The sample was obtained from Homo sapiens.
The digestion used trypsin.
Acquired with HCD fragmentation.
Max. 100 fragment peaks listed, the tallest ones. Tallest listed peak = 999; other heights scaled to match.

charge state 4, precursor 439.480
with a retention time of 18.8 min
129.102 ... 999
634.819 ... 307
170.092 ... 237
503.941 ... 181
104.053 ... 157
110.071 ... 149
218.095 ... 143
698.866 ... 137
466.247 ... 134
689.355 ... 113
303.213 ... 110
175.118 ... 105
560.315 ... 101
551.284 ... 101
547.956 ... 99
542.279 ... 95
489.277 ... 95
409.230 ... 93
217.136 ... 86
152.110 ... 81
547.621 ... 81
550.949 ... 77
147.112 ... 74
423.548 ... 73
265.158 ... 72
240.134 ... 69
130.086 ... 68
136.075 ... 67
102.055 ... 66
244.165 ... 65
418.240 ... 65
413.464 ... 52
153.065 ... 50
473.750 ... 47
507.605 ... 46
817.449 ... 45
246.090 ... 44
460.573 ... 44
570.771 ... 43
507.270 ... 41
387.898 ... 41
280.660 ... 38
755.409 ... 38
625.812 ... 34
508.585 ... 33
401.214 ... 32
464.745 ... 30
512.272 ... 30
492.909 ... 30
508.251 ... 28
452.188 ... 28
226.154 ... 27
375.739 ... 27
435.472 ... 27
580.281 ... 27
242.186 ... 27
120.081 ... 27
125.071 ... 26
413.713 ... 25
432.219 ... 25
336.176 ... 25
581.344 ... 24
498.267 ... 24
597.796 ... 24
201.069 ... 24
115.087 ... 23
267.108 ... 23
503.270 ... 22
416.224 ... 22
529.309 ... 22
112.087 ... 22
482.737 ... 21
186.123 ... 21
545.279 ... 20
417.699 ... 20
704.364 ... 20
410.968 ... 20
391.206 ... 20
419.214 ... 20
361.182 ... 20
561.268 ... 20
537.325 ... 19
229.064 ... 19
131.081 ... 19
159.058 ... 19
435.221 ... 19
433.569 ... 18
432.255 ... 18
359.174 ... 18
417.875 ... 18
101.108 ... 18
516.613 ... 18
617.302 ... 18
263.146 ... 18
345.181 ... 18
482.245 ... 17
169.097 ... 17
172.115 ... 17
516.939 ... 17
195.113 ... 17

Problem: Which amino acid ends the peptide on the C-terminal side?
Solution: Lysine [K].

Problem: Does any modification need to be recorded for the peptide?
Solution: No, nothing to report.

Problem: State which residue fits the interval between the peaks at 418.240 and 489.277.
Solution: Peak-to-peak difference 71.037; matches alanine (A), residue mass 71.037.

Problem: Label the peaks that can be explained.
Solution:
101.108  immonium K
102.055  immonium E
104.053  immonium M
110.071  immonium H
112.087  immonium R-NH3
129.102  y1-H2O
130.086  y1-NH3
147.112  y1
152.110  y2^2
186.123  internal KG
218.095  a2
229.064  b2-NH3
242.186  internal LK
246.090  b2
267.108  internal HE
280.660  y5^2
303.213  y2
336.176  y6-H2O^2
345.181  y6^2
359.174  b3
401.214  y3-NH3
409.230  y7^2
410.968  y14^4
418.240  y3
423.548  y11^3
435.221  precursor-NH3^4
435.472  precursor-NH3^4 isotope
452.188  internal GQHE
464.745  y8-H2O^2
466.247  y12^3
473.750  y8^2
489.277  y4
503.941  y13^3
542.279  y9^2
547.621  y14^3
547.956  y14^3 isotope
560.315  y5
597.796  y10-NH3^2
625.812  y11-H2O^2
634.819  y11^2
689.355  y6
698.866  y12^2
755.409  y13^2
817.449  y7

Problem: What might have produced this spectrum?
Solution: NMLKGQHEKEAADRK (prob. 99%)